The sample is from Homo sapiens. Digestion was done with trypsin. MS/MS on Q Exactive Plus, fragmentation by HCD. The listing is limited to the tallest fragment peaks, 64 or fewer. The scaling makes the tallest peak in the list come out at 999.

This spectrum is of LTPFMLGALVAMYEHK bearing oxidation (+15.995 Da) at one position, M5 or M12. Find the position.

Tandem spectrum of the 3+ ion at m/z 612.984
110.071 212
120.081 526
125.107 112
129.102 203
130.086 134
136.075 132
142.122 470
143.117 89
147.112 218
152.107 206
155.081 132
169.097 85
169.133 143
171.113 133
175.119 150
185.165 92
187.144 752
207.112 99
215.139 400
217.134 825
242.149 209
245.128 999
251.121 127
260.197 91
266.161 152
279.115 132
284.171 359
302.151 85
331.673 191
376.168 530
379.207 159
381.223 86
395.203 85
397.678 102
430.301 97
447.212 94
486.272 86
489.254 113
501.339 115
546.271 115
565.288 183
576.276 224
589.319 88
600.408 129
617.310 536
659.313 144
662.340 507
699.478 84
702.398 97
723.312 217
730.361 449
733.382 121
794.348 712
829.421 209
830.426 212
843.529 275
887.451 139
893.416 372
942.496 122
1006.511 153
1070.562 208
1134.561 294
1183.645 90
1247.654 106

The position is M12, as in LTPFMLGALVAM(+15.99)YEHK. Take y6 at 794.348, y7 at 893.416 and y10 at 1134.561: this evidence fits M12 and not M5.

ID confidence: firm, 99%
Assignments:
* 110.071 = imm H
* 120.081 = imm F
* 129.102 = y1-H2O
* 130.086 = y1-NH3
* 136.075 = imm Y
* 147.112 = y1
* 187.144 = a2
* 207.112 = y3++
* 215.139 = b2
* 242.149 = int LGA
* 266.161 = y2-H2O
* 284.171 = y2
* 302.151 = int MLG
* 376.168 = int PFM
* 395.203 = y3-H2O
* 397.678 = y6++
* 447.212 = y7++
* 489.254 = int PFML
* 546.271 = int PFMLG
* 576.276 = y4
* 617.310 = int PFMLGA
* 659.313 = y5-CH4SO
* 723.312 = y5
* 794.348 = y6
* 829.421 = y7-CH4SO
* 830.426 = y7-CH4SO iso1
* 893.416 = y7
* 942.496 = y8-CH4SO
* 1070.562 = y10-CH4SO
* 1134.561 = y10
* 1183.645 = y11-CH4SO
* 1247.654 = y11